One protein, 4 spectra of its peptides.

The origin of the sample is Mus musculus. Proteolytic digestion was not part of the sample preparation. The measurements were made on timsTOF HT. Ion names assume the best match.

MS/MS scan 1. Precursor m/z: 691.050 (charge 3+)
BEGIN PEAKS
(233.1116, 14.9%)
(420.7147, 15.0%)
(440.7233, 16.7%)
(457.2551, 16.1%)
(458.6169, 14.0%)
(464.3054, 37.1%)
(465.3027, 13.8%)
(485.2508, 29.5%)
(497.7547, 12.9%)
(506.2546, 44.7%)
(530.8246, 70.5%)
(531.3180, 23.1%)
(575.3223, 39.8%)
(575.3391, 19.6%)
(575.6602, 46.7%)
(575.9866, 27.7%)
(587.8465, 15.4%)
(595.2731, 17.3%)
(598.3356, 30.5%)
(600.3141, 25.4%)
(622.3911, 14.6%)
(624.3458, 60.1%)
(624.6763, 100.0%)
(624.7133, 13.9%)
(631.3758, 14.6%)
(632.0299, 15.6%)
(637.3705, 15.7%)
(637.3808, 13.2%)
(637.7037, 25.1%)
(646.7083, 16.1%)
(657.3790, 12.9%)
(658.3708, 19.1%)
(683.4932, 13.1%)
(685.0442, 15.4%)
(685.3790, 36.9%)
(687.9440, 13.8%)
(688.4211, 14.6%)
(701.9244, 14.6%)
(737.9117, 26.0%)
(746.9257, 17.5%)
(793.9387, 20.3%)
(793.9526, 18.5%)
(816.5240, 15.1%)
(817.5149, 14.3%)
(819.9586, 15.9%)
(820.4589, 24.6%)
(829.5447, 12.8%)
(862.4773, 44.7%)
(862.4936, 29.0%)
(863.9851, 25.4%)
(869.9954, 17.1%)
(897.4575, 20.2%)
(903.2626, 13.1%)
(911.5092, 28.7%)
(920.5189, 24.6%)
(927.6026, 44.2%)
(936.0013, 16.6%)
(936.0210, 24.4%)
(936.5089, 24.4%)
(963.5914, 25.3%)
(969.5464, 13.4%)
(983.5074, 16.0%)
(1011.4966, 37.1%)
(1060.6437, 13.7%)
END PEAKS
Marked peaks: 624.68 y16+++ M+1, 530.82 y9++, 624.35 y16+++, 575.66 y15+++ M+1, 506.25 b9++, 862.48 y15++, 575.32 y15+++, 1011.50 b9+, 685.38 precursor-NH3+++, 598.34 b5+, 485.25 b4+, 911.51 b16-NH3++, 963.59 y8+, 936.02 y16++, 897.46 b8+, 575.34 y5+, 793.95 y14++, 440.72 b8-NH3++, 457.26 a4+, 983.51 a9+, 587.85 y10++, 685.04 precursor-H2O+++, 816.52 y7+, 420.71 b7++, 233.11 y2+, 688.42 y6+, 1060.64 y9+, 969.55 b17++
Best match: TVFHINQGNPFKLKTLVD
Match probability: 99%

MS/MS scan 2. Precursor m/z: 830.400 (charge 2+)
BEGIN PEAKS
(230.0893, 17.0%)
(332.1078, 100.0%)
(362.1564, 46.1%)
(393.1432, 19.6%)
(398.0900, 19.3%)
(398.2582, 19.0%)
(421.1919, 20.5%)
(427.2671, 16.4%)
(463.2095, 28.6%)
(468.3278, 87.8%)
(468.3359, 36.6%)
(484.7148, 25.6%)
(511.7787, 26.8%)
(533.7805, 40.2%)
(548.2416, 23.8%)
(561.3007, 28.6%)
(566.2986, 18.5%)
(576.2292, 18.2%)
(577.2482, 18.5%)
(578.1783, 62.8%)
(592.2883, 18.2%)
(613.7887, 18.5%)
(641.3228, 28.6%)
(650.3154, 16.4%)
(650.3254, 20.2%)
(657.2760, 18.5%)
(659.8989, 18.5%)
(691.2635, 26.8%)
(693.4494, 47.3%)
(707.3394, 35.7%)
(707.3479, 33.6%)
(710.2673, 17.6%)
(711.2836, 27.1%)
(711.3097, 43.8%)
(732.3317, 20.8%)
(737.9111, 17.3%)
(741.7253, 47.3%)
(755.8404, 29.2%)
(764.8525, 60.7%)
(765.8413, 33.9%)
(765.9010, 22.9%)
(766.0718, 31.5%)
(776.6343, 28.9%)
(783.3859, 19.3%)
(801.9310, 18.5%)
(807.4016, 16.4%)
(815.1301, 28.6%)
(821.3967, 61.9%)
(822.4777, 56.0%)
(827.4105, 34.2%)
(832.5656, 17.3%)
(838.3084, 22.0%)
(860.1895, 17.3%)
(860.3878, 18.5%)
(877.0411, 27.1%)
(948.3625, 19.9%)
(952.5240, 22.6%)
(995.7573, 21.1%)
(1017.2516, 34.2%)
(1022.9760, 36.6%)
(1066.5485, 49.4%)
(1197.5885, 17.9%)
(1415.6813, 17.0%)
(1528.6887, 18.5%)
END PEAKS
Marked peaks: 332.11 int TDD, 468.33 b4+, 821.40 precursor-H2O++, 764.85 b13++, 822.48 b7+, 1066.55 b9+, 693.45 b6+, 362.16 y3+, 533.78 b9++, 707.34 b12++, 755.84 b13-H2O++, 463.21 y4+, 641.32 b11-NH3++, 691.26 y6-H2O+, 838.31 y7+, 1528.69 b13+, 576.23 y5-H2O+, 1197.59 b10+
Best match: VVIRPQEEDMTDDL
Match probability: 99%

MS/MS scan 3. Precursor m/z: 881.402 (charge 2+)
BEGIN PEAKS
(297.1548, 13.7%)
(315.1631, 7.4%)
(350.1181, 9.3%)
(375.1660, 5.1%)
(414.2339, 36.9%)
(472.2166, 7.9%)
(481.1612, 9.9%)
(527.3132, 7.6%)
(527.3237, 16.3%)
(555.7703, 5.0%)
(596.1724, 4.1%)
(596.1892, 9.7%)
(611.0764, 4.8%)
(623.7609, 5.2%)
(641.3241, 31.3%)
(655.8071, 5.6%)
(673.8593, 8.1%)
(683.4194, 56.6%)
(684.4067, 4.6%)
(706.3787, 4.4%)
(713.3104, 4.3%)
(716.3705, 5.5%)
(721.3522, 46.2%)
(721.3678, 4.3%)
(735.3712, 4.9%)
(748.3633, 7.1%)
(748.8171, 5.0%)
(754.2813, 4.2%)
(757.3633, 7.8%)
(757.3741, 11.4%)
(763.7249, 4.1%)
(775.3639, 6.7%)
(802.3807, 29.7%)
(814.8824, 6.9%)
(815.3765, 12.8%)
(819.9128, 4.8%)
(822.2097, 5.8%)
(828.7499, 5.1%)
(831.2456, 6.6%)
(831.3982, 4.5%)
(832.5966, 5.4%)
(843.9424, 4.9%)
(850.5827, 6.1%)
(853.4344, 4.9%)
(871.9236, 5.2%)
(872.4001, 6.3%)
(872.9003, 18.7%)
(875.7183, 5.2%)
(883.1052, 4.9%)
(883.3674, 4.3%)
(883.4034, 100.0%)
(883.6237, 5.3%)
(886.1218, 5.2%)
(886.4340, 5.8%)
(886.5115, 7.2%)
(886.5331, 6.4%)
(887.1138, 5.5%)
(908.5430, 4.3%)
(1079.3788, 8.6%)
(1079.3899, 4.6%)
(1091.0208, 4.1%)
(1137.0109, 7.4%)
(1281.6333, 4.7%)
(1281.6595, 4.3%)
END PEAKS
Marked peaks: 683.42 b6+, 414.23 b4+, 641.32 b11++, 872.90 precursor-NH3++, 527.32 b5+, 297.15 b3-H2O+, 815.38 y14-H2O++, 757.37 b13++, 481.16 y4+, 596.19 y5+, 350.12 y3+, 1079.38 y9+, 315.16 b3+, 748.36 b13-H2O++, 814.88 b14++, 872.40 precursor-H2O++, 1281.63 b11+, 908.54 b8+
Best match: NTVVIRPQEEDMTDD
Match probability: 99%

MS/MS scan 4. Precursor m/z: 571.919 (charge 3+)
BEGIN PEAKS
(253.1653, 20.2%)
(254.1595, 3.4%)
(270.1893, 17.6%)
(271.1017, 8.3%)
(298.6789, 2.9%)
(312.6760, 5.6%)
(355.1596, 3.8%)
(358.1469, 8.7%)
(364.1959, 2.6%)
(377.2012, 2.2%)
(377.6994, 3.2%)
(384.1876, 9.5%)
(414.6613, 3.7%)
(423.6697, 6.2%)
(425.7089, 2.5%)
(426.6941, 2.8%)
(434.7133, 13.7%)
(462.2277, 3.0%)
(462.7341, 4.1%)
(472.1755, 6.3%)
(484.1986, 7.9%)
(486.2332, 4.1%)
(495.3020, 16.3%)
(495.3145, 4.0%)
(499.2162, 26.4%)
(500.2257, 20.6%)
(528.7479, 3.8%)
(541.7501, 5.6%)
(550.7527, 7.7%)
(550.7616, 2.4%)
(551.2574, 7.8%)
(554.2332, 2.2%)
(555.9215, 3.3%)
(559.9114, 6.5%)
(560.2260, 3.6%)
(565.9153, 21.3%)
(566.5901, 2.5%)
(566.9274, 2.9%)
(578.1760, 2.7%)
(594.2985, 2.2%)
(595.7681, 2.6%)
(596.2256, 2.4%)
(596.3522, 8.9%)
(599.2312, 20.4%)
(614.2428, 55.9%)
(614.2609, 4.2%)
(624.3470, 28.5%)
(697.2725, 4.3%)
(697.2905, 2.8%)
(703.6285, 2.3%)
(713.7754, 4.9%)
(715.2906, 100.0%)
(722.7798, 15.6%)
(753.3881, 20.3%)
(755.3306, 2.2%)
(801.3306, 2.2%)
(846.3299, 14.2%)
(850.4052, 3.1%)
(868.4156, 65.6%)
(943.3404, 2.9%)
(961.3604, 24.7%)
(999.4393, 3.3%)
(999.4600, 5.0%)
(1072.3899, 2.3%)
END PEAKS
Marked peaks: 715.29 y6+, 868.42 b7+, 614.24 y5+, 624.35 b5+, 499.22 y4+, 961.36 y8+, 565.92 precursor-H2O+++, 500.23 b8++, 599.23 int PQEED, 753.39 b6+, 253.17 b2-NH3+, 270.19 b2+, 495.30 b4+, 722.78 y12++, 846.33 y7+, 434.71 b7++, 384.19 y3+, 596.35 a5+, 358.15 y6++, 271.10 y2+, 551.26 b9++ M+1, 550.75 b9++, 472.18 y8-H2O++, 423.67 y7++, 312.68 b5++, 541.75 b9-H2O++, 999.46 b8+, 713.78 y12-H2O++, 697.27 y6-H2O+, 355.16 int PQE, 414.66 y7-H2O++, 254.16 int RP, 850.41 b7-H2O+, 943.34 y8-H2O+, 425.71 b7-H2O++, 596.23 y5-H2O+, 1072.39 y9-H2O+, 377.20 b6++
Best match: IRPQEEDMTDDLDH
Match probability: 99%

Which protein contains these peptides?
Glycine N-acyltransferase-like protein Keg1 (Keg1, Q9DCY0).

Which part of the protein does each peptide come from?
TVFHINQGNPFKLKTLVD (30-47), NTVVIRPQEEDMTDD (53-67), VVIRPQEEDMTDDL (55-68), IRPQEEDMTDDLDH (57-70).

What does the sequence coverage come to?
They account for 36 of the protein's 295 residues (12%).